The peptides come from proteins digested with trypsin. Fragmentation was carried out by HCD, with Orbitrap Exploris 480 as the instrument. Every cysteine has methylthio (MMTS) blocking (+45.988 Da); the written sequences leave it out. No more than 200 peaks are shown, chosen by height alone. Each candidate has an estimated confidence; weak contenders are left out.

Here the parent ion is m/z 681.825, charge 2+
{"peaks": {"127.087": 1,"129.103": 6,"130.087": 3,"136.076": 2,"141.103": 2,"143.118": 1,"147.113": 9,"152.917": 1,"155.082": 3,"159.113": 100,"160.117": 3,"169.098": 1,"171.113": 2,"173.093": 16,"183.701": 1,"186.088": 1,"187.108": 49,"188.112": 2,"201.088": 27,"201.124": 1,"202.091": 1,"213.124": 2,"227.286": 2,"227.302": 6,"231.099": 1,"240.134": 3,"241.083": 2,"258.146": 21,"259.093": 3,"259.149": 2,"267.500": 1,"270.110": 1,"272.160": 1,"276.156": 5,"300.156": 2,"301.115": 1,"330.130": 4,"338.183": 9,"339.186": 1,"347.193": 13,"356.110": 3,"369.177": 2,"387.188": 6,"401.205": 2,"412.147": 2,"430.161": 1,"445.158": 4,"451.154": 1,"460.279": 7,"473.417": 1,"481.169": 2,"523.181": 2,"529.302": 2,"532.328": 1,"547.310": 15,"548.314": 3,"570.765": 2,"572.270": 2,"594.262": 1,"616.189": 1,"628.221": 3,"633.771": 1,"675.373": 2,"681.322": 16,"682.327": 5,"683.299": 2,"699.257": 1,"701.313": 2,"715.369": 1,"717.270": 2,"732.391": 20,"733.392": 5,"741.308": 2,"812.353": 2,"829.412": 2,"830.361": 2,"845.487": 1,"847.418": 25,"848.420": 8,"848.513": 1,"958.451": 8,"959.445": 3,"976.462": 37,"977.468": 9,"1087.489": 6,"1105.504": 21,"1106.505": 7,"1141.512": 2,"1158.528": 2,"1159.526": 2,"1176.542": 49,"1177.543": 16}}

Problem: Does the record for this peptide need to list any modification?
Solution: Nope.

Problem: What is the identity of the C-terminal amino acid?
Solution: The residue is lysine (K).

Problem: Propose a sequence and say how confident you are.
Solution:
#1 SVAEEDGQSLAEK (very high)

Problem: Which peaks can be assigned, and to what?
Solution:
y1-H2O	129.103
y1-NH3	130.087
internal VA-CO	143.118
y1	147.113
a2	159.113
a2 13C	160.117
b2-H2O	169.098
internal VA	171.113
internal AE-CO	173.093
internal GQ	186.088
b2	187.108
b2 13C	188.112
internal AE	201.088
internal SL	201.124
internal AE 13C	202.091
internal EE-CO	231.099
b3-H2O	240.134
internal EE-H2O	241.083
b3	258.146
internal EE	259.093
b3 13C	259.149
internal SLA	272.160
y2	276.156
internal VAE	300.156
internal DGQ	301.115
internal AEE	330.130
y3	347.193
b4-H2O	369.177
b4	387.188
internal SLAE	401.205
internal EDGQ	430.161
internal AEED	445.158
y4	460.279
y5-H2O	529.302
y5	547.310
y5 13C	548.314
y6	675.373
y7-NH3	715.369
y7	732.391
y7 13C	733.392
y8-H2O	829.412
y8	847.418
y8 13C	848.420
y9-H2O	958.451
y9	976.462
y9 13C	977.468
b11	1087.489
y10	1105.504
y10 13C	1106.505
y11-H2O	1158.528
y11-H2O 13C	1159.526
y11	1176.542
y11 13C	1177.543

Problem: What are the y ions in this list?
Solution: y1, y2, y3, y4, y5, y6, y7, y8, y9, y10 and y11.

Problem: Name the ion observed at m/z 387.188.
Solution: m/z 387.188 represents b4, namely the first 4 residues (SVAE), charge 1+.

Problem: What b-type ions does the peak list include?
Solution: b2, b3, b4 and b11.

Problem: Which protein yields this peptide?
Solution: Ras-related protein RABA2c (RABA2C, Q96283), residues 134 to 146.